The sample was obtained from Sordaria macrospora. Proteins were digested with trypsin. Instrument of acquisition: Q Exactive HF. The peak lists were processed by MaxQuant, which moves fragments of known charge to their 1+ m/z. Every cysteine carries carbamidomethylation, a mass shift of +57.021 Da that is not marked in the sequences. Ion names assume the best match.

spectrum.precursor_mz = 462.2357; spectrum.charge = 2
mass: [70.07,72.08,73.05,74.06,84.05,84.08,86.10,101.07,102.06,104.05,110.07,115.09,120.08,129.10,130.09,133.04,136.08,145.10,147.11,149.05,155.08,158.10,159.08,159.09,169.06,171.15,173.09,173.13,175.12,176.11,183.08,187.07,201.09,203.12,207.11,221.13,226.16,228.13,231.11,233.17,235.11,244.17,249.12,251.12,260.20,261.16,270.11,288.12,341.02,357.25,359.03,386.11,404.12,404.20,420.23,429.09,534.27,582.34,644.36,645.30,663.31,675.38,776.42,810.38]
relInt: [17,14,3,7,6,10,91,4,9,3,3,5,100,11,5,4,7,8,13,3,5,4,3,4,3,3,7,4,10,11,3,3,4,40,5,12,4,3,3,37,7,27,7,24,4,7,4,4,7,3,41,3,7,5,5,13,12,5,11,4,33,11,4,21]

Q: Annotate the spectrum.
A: imm. F at 120.08; imm. L/I at 86.10; a2 at 233.17; y5 at 663.31; y6 at 810.38; y1 at 147.11; y4 at 534.27; y1-H2O at 129.10; imm. K-NH3 at 84.08; imm. E at 102.06; int ENC at 404.12; b2 at 261.16; imm. E-H2O at 84.05; y1-NH3 at 130.09; y3 at 420.23; y5-H2O at 645.30; y2 at 260.20; imm. C(cam) at 133.04; int ENC-H2O at 386.11

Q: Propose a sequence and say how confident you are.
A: LFENCLK
Probability: 99%